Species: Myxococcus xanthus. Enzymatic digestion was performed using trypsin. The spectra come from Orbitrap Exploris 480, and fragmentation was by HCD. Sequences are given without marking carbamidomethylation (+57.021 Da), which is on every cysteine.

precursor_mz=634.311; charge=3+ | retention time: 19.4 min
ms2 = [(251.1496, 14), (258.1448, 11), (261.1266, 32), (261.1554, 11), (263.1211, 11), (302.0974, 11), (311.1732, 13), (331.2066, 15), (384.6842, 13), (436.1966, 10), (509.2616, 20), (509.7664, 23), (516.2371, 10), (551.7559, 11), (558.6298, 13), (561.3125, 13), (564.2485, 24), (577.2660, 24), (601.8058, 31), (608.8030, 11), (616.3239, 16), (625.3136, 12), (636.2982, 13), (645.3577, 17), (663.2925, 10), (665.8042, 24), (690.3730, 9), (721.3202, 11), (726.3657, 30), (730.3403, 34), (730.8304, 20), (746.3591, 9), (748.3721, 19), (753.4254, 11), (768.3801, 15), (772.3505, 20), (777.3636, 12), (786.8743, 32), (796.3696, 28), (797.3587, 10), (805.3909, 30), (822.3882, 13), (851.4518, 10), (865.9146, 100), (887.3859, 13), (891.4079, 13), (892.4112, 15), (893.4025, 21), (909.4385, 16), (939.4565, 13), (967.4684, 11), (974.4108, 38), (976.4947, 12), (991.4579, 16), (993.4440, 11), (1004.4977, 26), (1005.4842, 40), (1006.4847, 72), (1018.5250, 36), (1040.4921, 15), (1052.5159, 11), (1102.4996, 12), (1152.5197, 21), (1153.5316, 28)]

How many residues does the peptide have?
Peptide length = 19 residues.

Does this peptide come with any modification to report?
No reportable modification.

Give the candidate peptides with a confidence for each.
AVSALEDLKSDGGPDDGVR
Chance of being right: 99%

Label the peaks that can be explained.
y3 = 331.2066; y8 = 772.3505; y9 = 887.3859; y10 = 974.4108; y11 = 1102.4996; y11^2+ = 551.7559; y13^2+ = 665.8042; y14^2+ = 730.3403; y15^2+ = 786.8743; y16^2+ = 822.3882; y17^2+ = 865.9146; b3 = 258.1448; y14-H2O^2+ = 721.3202; b4-H2O = 311.1732; b16-NH3^2+ = 777.3636
Likely interfering peptide: YSREPYLGEGLAQTCR, charge 3, m/z 633.97; its peaks: y3 = 436.1966; y4 = 564.2485; y6 = 748.3721; y7 = 805.3909; b7 = 909.4385; y9 = 991.4579; b10 = 1152.5197